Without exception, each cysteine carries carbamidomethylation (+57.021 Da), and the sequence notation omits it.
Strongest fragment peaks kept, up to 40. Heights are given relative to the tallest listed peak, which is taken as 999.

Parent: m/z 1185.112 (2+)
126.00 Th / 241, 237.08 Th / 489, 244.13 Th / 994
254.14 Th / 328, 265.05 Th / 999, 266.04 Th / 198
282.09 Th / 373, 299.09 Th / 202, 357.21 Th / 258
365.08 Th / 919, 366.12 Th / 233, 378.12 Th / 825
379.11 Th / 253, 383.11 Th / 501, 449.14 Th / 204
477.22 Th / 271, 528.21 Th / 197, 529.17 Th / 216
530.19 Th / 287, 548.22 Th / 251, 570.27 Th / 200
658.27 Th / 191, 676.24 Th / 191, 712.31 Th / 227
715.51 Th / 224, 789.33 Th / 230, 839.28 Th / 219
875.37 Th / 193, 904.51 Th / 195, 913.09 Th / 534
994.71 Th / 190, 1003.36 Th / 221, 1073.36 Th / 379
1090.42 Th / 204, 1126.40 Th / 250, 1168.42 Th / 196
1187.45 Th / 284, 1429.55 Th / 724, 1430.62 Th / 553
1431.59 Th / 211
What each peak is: 265.05 -> b2, 244.13 -> y2, 378.12 -> b3, 1429.55 -> y15, 1430.62 -> y15 M+1, 237.08 -> a2, 530.19 -> b5-H2O, 1187.45 -> y12-NH3, 477.22 -> b4, 357.21 -> y3, 379.11 -> b3 M+1, 548.22 -> b5, 712.31 -> y7, 715.51 -> y15++, 1003.36 -> y10, 839.28 -> b7, 1090.42 -> y11 or b10-H2O, 449.14 -> a4, 570.27 -> y5, 875.37 -> y8, 658.27 -> b6-H2O, 676.24 -> b6
Rank 1: TYIVAQYTPAGNSGAYAANVLPK
Assignment confidence: 99%
Modifications: none
Molecular formula: C108H165N27O33
Calculated monoisotopic mass: 2368.2063 Da
Backbone bonds with an ion: 13 of 22
From protein: ShKT domain-containing protein (A0A913Y9P9)
Protein's organism: Exaiptasia diaphana
Neutral mass: 2368.209 Da

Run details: The material is from Exaiptasia diaphana. Experimental condition: material: host tissue fraction (symbionts removed). The sample was digested using trypsin. Tandem mass spectra were obtained on Orbitrap Fusion Lumos by means of HCD fragmentation. Expect fragment mass errors of up to 0.5 m/z.